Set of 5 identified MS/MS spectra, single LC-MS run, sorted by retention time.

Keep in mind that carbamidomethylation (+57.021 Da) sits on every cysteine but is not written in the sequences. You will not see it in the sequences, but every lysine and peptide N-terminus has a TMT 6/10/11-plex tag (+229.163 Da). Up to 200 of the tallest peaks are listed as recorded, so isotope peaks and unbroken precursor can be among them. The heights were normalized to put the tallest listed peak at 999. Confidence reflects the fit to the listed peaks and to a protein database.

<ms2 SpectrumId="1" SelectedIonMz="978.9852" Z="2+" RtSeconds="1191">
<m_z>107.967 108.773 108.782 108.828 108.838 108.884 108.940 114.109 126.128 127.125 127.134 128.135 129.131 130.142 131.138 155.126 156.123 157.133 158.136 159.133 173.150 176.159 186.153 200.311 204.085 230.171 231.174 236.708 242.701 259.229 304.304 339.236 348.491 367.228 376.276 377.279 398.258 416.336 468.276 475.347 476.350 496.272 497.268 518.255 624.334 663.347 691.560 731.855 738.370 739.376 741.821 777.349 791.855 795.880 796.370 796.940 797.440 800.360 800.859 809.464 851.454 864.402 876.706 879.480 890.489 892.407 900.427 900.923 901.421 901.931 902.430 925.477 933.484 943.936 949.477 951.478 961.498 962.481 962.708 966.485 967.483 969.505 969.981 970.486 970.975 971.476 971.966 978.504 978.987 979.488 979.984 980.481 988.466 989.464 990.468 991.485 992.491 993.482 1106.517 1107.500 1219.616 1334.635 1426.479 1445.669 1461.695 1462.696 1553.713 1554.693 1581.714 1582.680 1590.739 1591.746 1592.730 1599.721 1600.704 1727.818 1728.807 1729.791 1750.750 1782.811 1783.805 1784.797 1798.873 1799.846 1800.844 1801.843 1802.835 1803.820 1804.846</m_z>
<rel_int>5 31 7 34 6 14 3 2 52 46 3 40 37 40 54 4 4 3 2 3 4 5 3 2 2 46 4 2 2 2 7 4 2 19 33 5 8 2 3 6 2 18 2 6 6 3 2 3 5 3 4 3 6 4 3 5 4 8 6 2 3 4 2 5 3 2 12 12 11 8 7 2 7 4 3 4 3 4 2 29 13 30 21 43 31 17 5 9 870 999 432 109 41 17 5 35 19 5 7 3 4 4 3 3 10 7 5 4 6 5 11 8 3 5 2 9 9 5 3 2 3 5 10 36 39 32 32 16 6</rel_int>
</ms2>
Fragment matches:
979.49  parent(2+)+i
978.99  parent(2+)
979.98  parent(2+)+2i
980.48  parent(2+)+3i
131.14  tag reporter
126.13  tag reporter
230.17  whole tag
127.13  tag reporter
970.49  parent-17(2+)
988.47  b6
130.14  tag reporter
128.14  tag reporter
129.13  tag reporter
376.28  y1
969.51  y7
969.98  parent-18(2+)
367.23  b1
496.27  b2
989.46  b6+i
1590.74  y12
1461.70  y11
1591.75  y12+i
1462.70  y11+i
1106.52  y8
475.35  y2
624.33  b3
1581.71  b12
738.37  b4
990.47  b6+2i
377.28  y1+i
339.24  a1
795.88  y12(2+)
1219.62  y9
231.17  whole tag+i
741.82  b11(2+)
851.45  b5
739.38  b4+i
127.13  tag reporter
468.28  a2
809.46  y6
476.35  y2+i
Peptide candidates:
- HEQNIDCGGGYVK and a sodium ion in place of a proton (+21.982 Da), position not fixed by the fragments, probability 90%
Organism: Rattus norvegicus

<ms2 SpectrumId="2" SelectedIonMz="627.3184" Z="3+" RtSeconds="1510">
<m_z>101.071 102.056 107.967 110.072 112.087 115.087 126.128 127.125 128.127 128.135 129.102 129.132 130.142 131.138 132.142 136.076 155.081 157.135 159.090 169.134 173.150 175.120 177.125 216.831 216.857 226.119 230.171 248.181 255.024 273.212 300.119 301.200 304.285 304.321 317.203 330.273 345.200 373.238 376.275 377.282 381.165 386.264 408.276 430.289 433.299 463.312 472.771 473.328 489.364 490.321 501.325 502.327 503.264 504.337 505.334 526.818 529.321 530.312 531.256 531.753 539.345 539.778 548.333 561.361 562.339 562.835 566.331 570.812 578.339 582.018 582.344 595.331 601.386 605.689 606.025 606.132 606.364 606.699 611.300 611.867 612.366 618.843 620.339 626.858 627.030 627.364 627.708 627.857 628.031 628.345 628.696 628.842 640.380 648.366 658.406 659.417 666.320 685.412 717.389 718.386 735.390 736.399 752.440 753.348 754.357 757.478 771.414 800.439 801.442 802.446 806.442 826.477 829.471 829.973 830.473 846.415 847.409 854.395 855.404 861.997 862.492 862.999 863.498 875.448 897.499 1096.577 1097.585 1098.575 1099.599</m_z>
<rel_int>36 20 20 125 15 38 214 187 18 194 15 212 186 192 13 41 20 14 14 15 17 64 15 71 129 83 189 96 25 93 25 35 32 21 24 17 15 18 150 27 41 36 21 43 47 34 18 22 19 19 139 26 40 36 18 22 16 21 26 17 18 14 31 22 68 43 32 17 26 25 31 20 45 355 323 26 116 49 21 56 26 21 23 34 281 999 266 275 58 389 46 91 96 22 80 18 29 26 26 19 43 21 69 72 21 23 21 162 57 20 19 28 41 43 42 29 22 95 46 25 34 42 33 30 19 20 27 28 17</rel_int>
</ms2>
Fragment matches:
126.13  tag reporter
129.13  tag reporter
128.14  tag reporter
131.14  tag reporter
230.17  whole tag
127.13  tag reporter
130.14  tag reporter
800.44  b6
501.33  b3
854.40  y7
753.35  y6
175.12  y1
801.44  b6+i
855.40  y7+i
430.29  b2
136.08  imm Y
503.26  y4
101.07  imm Q
666.32  y5
531.26  y9-18(2+)
502.33  b3+i
685.41  b5
317.20  b1
473.33  a3
754.36  y6+i
102.06  imm E
802.45  b6+2i
897.50  b7
128.13  tag reporter
531.75  y9-18(2+)+i
112.09  imm R-17
132.14  tag reporter+i
Peptide candidates:
- SLAPSDPQTSYAQER isolated at M+1, probability 98%
Elemental formula: C77[13C]4H128N21[15N]O29
Monoisotopic mass: 1877.9322 Da
Organism: Rattus norvegicus

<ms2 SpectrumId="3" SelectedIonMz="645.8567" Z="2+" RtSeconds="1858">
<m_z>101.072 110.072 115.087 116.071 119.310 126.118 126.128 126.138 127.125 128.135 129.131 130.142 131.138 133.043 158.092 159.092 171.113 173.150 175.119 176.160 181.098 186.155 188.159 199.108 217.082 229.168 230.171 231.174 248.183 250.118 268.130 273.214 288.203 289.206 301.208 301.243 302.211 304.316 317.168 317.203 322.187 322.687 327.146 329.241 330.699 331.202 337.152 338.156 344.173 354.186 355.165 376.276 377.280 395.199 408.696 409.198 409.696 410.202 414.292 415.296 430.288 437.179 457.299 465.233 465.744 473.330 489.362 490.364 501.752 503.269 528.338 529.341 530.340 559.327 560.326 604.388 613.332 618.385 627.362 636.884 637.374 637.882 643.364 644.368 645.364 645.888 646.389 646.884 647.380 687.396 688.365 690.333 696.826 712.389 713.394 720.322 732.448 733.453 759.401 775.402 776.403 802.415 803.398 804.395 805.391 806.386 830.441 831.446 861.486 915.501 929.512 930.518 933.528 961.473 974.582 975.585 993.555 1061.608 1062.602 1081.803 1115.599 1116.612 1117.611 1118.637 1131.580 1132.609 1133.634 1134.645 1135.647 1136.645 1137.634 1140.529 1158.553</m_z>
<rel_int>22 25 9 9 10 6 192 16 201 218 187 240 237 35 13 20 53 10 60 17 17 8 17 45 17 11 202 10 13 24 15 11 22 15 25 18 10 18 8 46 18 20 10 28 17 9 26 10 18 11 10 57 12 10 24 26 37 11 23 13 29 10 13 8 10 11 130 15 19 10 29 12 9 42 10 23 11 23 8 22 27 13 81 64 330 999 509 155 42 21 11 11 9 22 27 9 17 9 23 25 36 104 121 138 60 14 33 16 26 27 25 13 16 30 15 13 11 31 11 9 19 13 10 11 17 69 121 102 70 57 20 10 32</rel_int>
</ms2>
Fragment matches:
130.14  tag reporter
131.14  tag reporter
128.14  tag reporter
230.17  whole tag
127.13  tag reporter
126.13  tag reporter
129.13  tag reporter
175.12  y1
133.04  imm C(cam)
830.44  b6
961.47  y8
528.34  b3
329.24  b1
409.20  y7-17(2+)+i
929.51  b7
408.70  y7-17(2+)
759.40  b5
101.07  imm Q
159.09  imm W
1115.60  b8
301.24  a1
344.17  y2-17
831.45  b6+i
158.09  y1-17
457.30  b2
930.52  b7+i
529.34  b3+i
688.37  b4
231.17  whole tag+i
530.34  b3+2i
126.12  tag reporter
Peptide candidates:
- VQACAAVWR isolated at M+1, probability 90%
Elemental formula: C54[13C]4H93N16[15N]O14S
Monoisotopic mass: 1288.6913 Da
Organism: Rattus norvegicus

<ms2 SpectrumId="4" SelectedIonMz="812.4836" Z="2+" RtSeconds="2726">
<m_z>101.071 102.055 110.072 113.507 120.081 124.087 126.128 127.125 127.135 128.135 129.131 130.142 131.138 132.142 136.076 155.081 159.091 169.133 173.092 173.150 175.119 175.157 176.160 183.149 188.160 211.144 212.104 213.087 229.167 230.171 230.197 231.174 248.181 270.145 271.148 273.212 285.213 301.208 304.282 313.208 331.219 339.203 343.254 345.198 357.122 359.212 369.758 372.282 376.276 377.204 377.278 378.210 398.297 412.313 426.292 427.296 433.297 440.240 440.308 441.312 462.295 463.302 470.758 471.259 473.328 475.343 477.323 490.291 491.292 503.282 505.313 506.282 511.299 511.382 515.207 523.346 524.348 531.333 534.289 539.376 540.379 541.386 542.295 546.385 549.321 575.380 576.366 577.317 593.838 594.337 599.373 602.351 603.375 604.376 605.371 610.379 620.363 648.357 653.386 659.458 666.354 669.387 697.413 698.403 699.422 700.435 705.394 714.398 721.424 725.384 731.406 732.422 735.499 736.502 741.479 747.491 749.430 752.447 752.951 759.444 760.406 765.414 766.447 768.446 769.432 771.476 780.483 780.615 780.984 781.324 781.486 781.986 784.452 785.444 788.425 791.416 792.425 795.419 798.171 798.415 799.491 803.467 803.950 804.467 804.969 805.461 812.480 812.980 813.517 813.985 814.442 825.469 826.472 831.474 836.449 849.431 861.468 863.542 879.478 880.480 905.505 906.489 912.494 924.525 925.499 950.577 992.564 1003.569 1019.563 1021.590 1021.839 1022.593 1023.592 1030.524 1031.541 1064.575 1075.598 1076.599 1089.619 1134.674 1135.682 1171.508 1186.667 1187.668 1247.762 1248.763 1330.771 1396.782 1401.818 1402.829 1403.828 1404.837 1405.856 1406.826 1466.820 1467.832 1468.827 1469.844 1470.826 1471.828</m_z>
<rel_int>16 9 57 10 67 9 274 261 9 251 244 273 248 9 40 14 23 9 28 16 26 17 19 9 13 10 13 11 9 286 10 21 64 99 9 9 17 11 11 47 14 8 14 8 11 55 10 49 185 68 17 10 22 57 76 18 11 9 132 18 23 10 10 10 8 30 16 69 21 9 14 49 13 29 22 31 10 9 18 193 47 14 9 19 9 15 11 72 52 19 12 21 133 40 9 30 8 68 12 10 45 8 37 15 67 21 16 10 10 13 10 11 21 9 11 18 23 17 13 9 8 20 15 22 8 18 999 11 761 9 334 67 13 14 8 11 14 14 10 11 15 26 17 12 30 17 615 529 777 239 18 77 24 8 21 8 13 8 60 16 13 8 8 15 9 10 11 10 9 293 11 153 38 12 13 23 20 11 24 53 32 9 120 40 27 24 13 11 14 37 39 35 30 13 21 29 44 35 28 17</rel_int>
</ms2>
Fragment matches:
780.48  parent-64(2+)
780.98  parent-64(2+)+i
812.48  parent(2+)
812.98  parent(2+)+i
781.49  parent-64(2+)+2i
1021.59  y8
230.17  whole tag
126.13  tag reporter
130.14  tag reporter
127.13  tag reporter
128.14  tag reporter
131.14  tag reporter
129.13  tag reporter
539.38  b3-64
376.28  y1
1022.59  y8+i
603.38  b3
825.47  y6
426.29  b2-64
490.29  b2
377.20  b1
120.08  imm F
781.99  parent-64(2+)+3i
1134.67  y9
540.38  b3-64+i
604.38  b3+i
1023.59  y8+2i
697.41  y4
1135.68  y9+i
523.35  y2
610.38  y3
1247.76  y10
1248.76  y10+i
826.47  y6+i
462.30  a2
768.45  y5
491.29  b2+i
231.17  whole tag+i
735.50  b5-64
700.44  b4
427.30  b2-64+i
377.28  y1+i
575.38  a3
799.49  b5
541.39  b3-64+2i
511.30  y8(2+)
378.21  b1+i
524.35  y2+i
463.30  a2+i
1003.57  y8-18
736.50  b5-64+i
132.14  tag reporter+i
127.14  tag reporter
Peptide candidates:
- M(ox)ILPVGASSFK, probability 99%
Elemental formula: C69[13C]8H128N14[15N]2O19S
Monoisotopic mass: 1622.9471 Da
Organism: Rattus norvegicus
Cleavage: one end was not made by the enzyme

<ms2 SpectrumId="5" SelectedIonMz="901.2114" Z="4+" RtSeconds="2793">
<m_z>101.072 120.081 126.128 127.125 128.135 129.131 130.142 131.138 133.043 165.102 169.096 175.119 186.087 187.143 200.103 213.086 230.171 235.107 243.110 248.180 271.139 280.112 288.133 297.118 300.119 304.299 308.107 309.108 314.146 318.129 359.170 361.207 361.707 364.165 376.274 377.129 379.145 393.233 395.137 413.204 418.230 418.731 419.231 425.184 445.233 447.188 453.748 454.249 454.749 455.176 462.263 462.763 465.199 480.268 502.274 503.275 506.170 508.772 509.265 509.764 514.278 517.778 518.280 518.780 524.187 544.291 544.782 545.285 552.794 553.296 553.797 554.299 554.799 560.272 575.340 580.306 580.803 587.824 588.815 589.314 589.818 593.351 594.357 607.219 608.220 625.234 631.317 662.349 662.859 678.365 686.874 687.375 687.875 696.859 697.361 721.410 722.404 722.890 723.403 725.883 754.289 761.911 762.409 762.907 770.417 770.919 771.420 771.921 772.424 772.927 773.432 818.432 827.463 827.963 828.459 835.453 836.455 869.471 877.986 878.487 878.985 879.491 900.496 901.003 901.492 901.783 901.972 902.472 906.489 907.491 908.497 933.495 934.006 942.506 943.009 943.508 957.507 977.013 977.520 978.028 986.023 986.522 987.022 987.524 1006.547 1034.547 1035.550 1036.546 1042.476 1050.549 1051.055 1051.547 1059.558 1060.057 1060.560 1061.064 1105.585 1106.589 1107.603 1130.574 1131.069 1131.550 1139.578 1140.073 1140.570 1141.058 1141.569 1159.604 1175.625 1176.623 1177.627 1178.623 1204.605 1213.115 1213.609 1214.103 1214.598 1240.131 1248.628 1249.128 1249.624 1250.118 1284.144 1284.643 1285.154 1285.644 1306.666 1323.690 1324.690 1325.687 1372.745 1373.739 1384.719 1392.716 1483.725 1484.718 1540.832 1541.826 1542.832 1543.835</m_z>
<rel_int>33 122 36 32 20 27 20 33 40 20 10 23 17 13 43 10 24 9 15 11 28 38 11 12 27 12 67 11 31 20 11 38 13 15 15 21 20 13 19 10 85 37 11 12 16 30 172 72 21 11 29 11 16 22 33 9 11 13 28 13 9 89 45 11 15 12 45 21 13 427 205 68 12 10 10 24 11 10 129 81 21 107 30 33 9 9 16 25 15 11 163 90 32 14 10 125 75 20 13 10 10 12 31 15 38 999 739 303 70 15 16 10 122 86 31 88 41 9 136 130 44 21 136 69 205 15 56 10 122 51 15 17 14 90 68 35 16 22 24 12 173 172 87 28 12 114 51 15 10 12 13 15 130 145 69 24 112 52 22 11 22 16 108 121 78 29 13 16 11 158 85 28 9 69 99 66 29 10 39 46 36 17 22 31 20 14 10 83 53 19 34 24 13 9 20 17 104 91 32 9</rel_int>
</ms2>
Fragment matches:
770.92  y12(2+)
771.42  y12(2+)+i
771.92  y12(2+)+2i
986.02  y16(2+)
986.52  y16(2+)+i
686.87  y10(2+)
1176.62  b9
1060.06  y17(2+)+i
877.99  y14(2+)
878.49  y14(2+)+i
1059.56  y17(2+)
721.41  b4
120.08  imm F
827.46  y13(2+)
906.49  b6
1140.07  y18(2+)+i
1034.55  b7
1105.59  b8
1139.58  y18(2+)
593.35  b3
1540.83  y12
1213.61  y19(2+)+i
1541.83  y12+i
942.51  y15(2+)
687.38  y10(2+)+i
835.45  b5
987.02  y16(2+)+2i
827.96  y13(2+)+i
1177.63  b9+i
1323.69  b10
1140.57  y18(2+)+2i
772.42  y12(2+)+3i
1060.56  y17(2+)+2i
1213.12  y19(2+)
943.01  y15(2+)+i
308.11  FC internal
1214.10  y19(2+)+2i
1324.69  b10+i
1106.59  b8+i
907.49  b6+i
1035.55  b7+i
1249.13  y20(2+)+i
878.99  y14(2+)+2i
200.10  AQ internal
836.46  b5+i
133.04  imm C(cam)
1248.63  y20(2+)
280.11  FC-28 internal
1249.62  y20(2+)+2i
126.13  tag reporter
943.51  y15(2+)+2i
1372.75  y10
101.07  imm Q
131.14  tag reporter
502.27  y4
127.13  tag reporter
1542.83  y12+2i
687.88  y10(2+)+2i
314.15  QNA internal
828.46  y13(2+)+2i
1284.64  y21(2+)+i
762.41  y12-17(2+)
594.36  b3+i
1214.60  y19(2+)+3i
987.52  y16(2+)+3i
271.14  AQA internal
1178.62  b9+2i
129.13  tag reporter
300.12  SET-18 internal
1061.06  y17(2+)+3i
1373.74  y10+i
977.52  y16-18(2+)+i
230.17  whole tag
175.12  y1
1284.14  y21(2+)
480.27  b2
1131.07  y18-17(2+)
977.01  y16-18(2+)
377.13  CFS-18 internal
879.49  y14(2+)+3i
128.14  tag reporter
1285.15  y21(2+)+2i
379.15  AFC internal
130.14  tag reporter
1483.73  b11
318.13  SET internal
395.14  CFS internal
1325.69  b10+2i
186.09  NA internal
1484.72  b11+i
933.50  y15-18(2+)
1250.12  y20(2+)+3i
631.32  y5
465.20  FSET internal
1159.60  b9-17
762.91  y12-17(2+)+i
243.11  QN internal
1036.55  b7+2i
908.50  b6+2i
393.23  b1
1051.06  y17-18(2+)+i
1050.55  y17-18(2+)
978.03  y16-18(2+)+2i
761.91  y12-18(2+)
1130.57  y18-18(2+)
678.37  y10-17(2+)
455.18  FCF internal
309.11  FC internal+i
587.82  y8(2+)
818.43  b5-17
169.10  PA internal
575.34  b3-18
1306.67  b10-17
869.47  y14-17(2+)
514.28  y12(3+)
235.11  FS internal
503.28  y4+i
1543.84  y12+3i
Peptide candidates:
- YSIQNAQAAFCFSETIPAPTGKEEAQQR isolated at M+1, probability 99%
Elemental formula: C152[13C]8H248N40[15N]2O50S
Monoisotopic mass: 3599.8084 Da
Organism: Rattus norvegicus

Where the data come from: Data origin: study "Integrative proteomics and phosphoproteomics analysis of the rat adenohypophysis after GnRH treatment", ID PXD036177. Organism of origin: Rattus norvegicus. Recorded for this sample: material: adenohypophysis; multiplexed conditions: negative control and GnRH (gonadorelin) treated. Enzyme used for proteolysis: trypsin. Instrument: Q Exactive HF (fragmentation by HCD).